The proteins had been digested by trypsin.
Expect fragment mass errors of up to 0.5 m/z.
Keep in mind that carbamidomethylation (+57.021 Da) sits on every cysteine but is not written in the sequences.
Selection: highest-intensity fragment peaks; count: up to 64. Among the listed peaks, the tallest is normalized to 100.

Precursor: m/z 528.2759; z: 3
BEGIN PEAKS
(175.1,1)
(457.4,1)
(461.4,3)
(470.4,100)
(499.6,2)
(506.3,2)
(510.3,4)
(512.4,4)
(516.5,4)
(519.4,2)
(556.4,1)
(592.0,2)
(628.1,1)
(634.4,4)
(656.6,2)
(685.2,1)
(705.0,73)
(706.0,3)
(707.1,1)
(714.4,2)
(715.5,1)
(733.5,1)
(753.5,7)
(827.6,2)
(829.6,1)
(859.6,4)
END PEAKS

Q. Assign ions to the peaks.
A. 634.4 y5+; 705.0 y12++; 470.4 y12+++

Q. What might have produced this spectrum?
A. SSPEAIK(+8)EVFNMSK(+8)
Conf.: 0.99